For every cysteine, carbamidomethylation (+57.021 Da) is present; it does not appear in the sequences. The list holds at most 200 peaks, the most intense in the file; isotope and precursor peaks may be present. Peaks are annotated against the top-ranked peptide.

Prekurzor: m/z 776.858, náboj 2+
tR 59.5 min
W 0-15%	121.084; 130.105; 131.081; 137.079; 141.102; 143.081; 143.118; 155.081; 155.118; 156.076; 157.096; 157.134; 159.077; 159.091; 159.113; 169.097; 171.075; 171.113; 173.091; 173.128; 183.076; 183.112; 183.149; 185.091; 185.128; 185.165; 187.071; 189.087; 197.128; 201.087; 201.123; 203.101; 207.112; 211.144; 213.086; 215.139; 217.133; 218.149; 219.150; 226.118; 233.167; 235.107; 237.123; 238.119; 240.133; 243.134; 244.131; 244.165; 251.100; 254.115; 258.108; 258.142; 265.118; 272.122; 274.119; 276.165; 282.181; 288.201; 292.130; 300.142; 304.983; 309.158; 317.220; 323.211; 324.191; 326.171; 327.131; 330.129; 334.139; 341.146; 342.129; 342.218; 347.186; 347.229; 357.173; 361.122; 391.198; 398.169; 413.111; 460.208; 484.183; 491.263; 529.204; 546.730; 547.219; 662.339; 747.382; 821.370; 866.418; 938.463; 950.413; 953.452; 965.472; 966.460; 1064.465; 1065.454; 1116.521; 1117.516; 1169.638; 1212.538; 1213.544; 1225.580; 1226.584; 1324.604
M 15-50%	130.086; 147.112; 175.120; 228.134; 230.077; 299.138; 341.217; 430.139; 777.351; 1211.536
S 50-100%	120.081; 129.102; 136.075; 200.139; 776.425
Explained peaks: 147.112: y1 +K, 347.186: y3 +AE, 662.339: y6 +SEV, 866.418: y8 +GF, 953.452: y9 +S, 1116.521: y10 +Y, 203.101: b2 +TT, 129.102: y1-H2O, 130.086: y1-NH3, 258.142: y2-H2O, 185.091: b2-H2O, 272.122: b3-H2O, 274.119: int. SGF-H2O, 292.130: int. SGF, 398.169: int. SFY, 120.081: F immonium, 136.075: Y immonium, 121.084: F immonium 13C, 130.105: y1-H2O 13C, 137.079: Y immonium 13C, 1117.516: y10 13C
Sequence: TTSFYSGFSEVAEK
Reliability: confident, 99%
Modifications: none
Calculated monoisotopic mass: 1551.7093 Da
Backbone bonds with an ion: 7 of 13
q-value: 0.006
From protein: AT-rich interactive domain-containing protein 4B (Arid4b, A2CG63)
Protein positions: 893-906
Protein's organism: Mus musculus

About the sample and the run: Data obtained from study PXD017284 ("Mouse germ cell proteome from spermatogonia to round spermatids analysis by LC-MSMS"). The sample was obtained from Mus musculus. Protein digestion was performed with trypsin. Acquisition details: instrument Q Exactive HF, fragmentation HCD.